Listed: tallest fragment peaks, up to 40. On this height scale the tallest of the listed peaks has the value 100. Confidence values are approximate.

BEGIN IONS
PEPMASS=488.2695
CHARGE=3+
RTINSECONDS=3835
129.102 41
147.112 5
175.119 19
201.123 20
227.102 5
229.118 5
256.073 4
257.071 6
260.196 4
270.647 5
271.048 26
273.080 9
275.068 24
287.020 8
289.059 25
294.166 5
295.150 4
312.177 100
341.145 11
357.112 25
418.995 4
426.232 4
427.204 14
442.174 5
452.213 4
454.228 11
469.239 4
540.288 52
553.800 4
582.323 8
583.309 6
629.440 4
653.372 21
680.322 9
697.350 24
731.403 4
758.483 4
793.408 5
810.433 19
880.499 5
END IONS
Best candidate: DLKPENLILDHR 0.99
Chemical formula: C64H107N19O20; Share of listed intensity explained: 62%; Organism: Homo sapiens; Precursor neutral mass: 1461.787 Da; Residues the ladder does not order: D1-L2, P4-E5
Annotation:
y1	175.119
a2	201.123
internal PE	227.102
b2	229.118
y4++	270.647
y2-H2O	294.166
y2-NH3	295.150
y2	312.177
internal PEN	341.145
y3	427.204
internal PENL	454.228
internal KPEN	469.239
y4	540.288
y9++	553.800
b5	583.309
y5	653.372
b6-NH3	680.322
b6	697.350
b7-NH3	793.408
b7	810.433
y7	880.499

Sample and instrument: This sample is of Homo sapiens origin. Conditions of this sample: strain: hTERT ipn02.3 2lambda Schwann cell line; material: cultured Schwann cells; genotype: NF2 knockout; clone: NF2 knockout clone 3; medium: DMEM with 10% fetal bovine serum; extract: multiplexed kinase inhibitor bead (MIB) enrichment. Protein cleavage by trypsin. MS2 spectra: HCD, acquired on Q Exactive HF.